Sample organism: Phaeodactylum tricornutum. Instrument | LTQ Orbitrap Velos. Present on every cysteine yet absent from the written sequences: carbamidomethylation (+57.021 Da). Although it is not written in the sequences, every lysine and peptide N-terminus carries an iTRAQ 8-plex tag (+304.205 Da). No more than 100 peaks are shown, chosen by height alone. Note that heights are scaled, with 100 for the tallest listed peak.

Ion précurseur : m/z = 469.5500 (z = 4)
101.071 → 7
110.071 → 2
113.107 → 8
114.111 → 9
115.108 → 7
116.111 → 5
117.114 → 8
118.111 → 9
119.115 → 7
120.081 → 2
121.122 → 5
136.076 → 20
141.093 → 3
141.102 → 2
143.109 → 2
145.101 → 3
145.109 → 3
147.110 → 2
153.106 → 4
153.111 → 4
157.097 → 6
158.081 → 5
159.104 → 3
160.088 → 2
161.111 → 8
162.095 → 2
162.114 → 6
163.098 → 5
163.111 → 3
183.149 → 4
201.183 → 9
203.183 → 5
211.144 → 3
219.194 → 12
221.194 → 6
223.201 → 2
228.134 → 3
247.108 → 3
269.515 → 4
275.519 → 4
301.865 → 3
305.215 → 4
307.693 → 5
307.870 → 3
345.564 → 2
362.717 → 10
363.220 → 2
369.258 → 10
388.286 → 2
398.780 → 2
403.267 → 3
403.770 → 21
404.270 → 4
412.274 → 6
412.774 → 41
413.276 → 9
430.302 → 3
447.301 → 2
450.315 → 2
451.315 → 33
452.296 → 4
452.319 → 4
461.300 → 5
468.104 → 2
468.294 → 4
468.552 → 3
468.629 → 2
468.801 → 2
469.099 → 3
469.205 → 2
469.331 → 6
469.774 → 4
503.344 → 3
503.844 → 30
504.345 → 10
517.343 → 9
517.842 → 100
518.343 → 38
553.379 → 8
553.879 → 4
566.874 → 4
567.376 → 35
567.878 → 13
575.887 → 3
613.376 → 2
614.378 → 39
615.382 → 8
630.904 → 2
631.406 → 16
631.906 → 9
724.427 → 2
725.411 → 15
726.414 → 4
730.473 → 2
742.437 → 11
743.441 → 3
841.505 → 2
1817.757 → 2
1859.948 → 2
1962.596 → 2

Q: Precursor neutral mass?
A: Subtract 1.00728 from the m/z and multiply the result by 4: 1874.171 Da.

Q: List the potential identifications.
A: KSPLVQYK
Posterior probability: 0.99

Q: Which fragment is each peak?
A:
101.071  immonium Q
113.107  reporter ion
114.111  reporter ion
115.108  reporter ion
116.111  reporter ion
117.114  reporter ion
118.111  reporter ion
119.115  reporter ion
121.122  reporter ion
136.076  immonium Y
183.149  int PL-CO
211.144  int PL
228.134  int VQ
305.215  intact tag
307.693  y2++
369.258  b1++
403.770  b2-H2O++
404.270  b2-H2O++ 13C
412.774  b2++
413.276  b2++ 13C
451.315  y1
452.296  b3-H2O++
452.319  y1 13C
461.300  b3++
517.842  b4++
518.343  b4++ 13C
567.376  b5++
567.878  b5++ 13C
614.378  y2
615.382  y2 13C
631.406  b6++
631.906  b6++ 13C
724.427  y3-H2O
725.411  y3-NH3
726.414  y3-NH3 13C
742.437  y3
743.441  y3 13C
841.505  y4

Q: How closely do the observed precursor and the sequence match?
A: The expected m/z is 469.5512, making the error -2.6 ppm.

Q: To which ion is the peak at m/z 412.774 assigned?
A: The ion b2++ gives the peak at m/z 412.774; it corresponds to the first 2 residues (KS), charge 2+.